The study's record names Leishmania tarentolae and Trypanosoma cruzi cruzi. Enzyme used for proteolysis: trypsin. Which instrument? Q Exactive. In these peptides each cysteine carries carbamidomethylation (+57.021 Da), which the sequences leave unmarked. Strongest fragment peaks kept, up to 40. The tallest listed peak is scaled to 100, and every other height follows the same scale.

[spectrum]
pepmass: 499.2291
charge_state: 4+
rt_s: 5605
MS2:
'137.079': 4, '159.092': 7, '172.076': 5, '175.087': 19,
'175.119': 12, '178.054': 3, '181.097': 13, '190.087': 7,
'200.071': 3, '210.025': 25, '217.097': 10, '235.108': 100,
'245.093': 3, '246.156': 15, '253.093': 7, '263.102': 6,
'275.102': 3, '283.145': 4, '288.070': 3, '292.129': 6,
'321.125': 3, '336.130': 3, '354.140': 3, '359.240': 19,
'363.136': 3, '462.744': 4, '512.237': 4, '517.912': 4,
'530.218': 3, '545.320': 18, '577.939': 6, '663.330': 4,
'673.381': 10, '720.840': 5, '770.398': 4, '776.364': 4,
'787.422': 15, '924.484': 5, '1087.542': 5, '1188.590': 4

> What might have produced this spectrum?
DFYQDHTYHNQWIAR
Certainty: very high, 99%

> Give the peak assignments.
mz,ion
175.119,y1 +R
246.156,y2 +A
359.240,y3 +I
545.320,y4 +W
673.381,y5 +Q
787.422,y6 +N
924.484,y7 +H
462.744,y7++
1087.542,y8 +Y
1188.590,y9 +T
663.330,y10++ +H
720.840,y11++ +D
577.939,y13+++ +YQ
263.102,b2 +DF
770.398,y6-NH3
776.364,y12-NH3++
245.093,b2-H2O
235.108,a2
253.093,int DH
292.129,int YQ
336.130,int DHT-H2O
354.140,int DHT
159.092,imm W